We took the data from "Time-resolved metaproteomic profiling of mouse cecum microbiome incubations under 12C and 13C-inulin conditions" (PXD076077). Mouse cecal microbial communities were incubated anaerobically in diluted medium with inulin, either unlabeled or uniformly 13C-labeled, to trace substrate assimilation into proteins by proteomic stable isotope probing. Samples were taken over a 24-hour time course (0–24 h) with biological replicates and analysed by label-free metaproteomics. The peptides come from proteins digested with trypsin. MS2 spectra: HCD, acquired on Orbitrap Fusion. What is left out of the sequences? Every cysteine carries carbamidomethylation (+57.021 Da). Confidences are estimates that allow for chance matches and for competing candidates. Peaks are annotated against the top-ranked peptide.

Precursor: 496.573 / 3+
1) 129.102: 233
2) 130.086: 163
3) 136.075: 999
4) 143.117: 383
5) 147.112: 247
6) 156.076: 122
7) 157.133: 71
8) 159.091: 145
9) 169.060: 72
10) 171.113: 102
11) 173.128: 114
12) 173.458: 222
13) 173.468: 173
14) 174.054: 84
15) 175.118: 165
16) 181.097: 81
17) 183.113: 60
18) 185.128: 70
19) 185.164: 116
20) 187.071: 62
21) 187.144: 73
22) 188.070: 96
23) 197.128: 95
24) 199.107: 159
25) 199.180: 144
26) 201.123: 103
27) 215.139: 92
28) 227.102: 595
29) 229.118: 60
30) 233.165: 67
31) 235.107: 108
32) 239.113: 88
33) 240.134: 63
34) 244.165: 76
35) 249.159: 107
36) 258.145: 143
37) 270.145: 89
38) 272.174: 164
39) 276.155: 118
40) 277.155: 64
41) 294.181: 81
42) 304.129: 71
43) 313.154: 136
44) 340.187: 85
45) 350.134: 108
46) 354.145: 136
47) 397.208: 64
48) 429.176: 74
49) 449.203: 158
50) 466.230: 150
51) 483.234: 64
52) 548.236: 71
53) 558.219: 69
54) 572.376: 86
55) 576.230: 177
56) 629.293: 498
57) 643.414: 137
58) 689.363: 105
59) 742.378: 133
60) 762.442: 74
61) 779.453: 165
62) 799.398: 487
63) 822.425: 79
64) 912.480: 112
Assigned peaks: 129.10 = y1-H2O, 130.09 = y1-NH3, 136.08 = Imm-Y, 143.12 = internal IG-CO, 147.11 = y1, 159.09 = Imm-W, 169.06 = b2-H2O, 171.11 = internal IG, 187.07 = b2, 199.11 = internal PE-CO, 227.10 = internal PE, 249.16 = internal LY-CO, 258.15 = y2-H2O, 276.16 = y2, 277.16 = internal LY, 340.19 = internal PEI, 350.13 = b3, 354.15 = internal YW(kyn), 397.21 = internal PEIG, 429.18 = b4-H2O, 449.20 = y3-NH3, 466.23 = y3, 548.24 = a5, 558.22 = b5-H2O, 576.23 = b5, 629.29 = y4, 742.38 = y5, 799.40 = y6, 912.48 = y7
Suggested sequence: EGYPEIGLYW(kyn)EK 90%
Mods: oxidation to kynurenine on W10 | Molecular formula: C70H98N14O22 | Calculated mass: 1486.6980 Da | Share of listed intensity explained: 62% | Neutral mass: 1486.697 Da